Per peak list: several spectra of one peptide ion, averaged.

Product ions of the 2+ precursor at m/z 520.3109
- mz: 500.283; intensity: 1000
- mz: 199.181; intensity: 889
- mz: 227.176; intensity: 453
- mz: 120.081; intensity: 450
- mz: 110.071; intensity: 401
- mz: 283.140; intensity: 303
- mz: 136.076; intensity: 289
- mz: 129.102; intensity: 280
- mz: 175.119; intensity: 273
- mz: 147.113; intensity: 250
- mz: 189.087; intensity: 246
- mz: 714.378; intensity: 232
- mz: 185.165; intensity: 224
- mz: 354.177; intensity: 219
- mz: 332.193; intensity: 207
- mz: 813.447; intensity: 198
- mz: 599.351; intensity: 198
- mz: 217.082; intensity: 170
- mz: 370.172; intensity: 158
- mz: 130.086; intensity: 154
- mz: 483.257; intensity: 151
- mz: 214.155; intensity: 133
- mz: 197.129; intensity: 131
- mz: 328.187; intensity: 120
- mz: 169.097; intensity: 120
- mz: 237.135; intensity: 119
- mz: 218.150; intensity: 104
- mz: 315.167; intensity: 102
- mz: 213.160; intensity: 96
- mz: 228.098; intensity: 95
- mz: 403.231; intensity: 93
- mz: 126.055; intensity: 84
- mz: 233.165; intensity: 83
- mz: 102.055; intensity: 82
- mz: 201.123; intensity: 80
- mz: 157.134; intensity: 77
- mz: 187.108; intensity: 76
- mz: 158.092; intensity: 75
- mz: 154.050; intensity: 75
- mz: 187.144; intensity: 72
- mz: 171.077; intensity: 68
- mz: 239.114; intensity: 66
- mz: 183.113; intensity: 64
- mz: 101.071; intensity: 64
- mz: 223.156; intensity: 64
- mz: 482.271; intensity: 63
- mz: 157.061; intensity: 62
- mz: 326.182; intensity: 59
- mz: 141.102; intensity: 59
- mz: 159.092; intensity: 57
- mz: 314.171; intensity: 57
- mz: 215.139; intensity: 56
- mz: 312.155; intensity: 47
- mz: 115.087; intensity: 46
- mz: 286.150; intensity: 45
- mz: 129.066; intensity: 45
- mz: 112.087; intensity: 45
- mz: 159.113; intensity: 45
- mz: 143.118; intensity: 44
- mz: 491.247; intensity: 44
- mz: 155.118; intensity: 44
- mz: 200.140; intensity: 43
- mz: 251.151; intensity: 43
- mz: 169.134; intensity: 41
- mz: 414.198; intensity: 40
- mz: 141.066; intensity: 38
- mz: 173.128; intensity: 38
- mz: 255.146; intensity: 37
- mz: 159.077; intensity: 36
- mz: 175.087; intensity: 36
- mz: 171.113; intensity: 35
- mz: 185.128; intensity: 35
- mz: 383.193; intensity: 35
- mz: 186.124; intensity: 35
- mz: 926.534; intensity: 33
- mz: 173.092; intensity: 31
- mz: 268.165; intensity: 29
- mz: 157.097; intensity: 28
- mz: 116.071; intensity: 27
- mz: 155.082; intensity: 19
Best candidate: ILVDVPANAK - 99%
Molecular formula: C47H82N12O14 | Theoretical neutral mass: 1038.6073 Da | Bond coverage: 9 of 9 | Taxon: Escherichia coli | Order taken from the database: none
Peak identities: y1-H2O+ 129.102, y1-NH3+ 130.086, y1+ 147.113, a2+ 199.181, y2-H2O+ 200.140, y2-NH3+ 201.123, y2+ 218.150, b2+ 227.176, internal VPA 268.165, internal PAN 283.140, internal DVP 312.155, internal VDV 314.171, y3-NH3+ 315.167, internal LVD 328.187, y3+ 332.193, internal PANA 354.177, internal DVPA 383.193, y4+ 403.231, y5-NH3+ 483.257, y5+ 500.283, y6+ 599.351, y7+ 714.378, y8+ 813.447, y9+ 926.534

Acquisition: Species sampled: Escherichia coli. Fragmentation technique: HCD.